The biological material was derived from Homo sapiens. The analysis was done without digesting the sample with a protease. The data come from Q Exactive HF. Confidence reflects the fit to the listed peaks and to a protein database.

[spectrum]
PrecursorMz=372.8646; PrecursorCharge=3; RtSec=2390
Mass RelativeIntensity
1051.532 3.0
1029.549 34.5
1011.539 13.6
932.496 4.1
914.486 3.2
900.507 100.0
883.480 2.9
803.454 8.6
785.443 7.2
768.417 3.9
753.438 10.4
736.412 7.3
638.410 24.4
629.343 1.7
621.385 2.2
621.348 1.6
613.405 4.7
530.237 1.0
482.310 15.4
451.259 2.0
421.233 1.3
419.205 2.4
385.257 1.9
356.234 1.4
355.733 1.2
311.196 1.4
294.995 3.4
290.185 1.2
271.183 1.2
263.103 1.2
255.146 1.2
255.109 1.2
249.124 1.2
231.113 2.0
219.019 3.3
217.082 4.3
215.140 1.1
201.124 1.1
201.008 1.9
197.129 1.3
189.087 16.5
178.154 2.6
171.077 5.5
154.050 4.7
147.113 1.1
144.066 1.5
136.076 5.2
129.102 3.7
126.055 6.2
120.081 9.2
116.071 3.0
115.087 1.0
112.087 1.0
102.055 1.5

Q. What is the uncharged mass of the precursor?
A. With 1.00728 as the proton mass, (m/z − 1.00728) × 3 = 1115.572 Da.

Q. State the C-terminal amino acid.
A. Proline, symbol P.

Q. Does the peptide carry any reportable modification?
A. No modifications to list.

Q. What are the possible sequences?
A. SEFDRPLRP, probability 99%

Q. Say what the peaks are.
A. imm E 102.055 | imm R-NH3 112.087 | y1 116.071 | imm F 120.081 | a2 189.087 | b2 217.082 | y2-NH3 255.146 | FD internal 263.103 | y5-NH3(2+) 311.196 | y3 385.257 | FDR internal 419.205 | y4 482.310 | y5-NH3 621.385 | y5 638.410 | y6-NH3 736.412 | y6 753.438 | y7-NH3 883.480 | y7 900.507 | y8-H2O 1011.539 | y8 1029.549

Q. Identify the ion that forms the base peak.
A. What appears at m/z 900.507 is y7, namely the last 7 residues (FDRPLRP), charge 1+.

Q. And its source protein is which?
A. cGMP-specific 3',5'-cyclic phosphodiesterase (PDE5A, O76074), residues 104 to 112.

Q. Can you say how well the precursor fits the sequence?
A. Theoretical m/z = 372.8647, thus error = -0.3 ppm.

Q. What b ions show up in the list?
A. b2.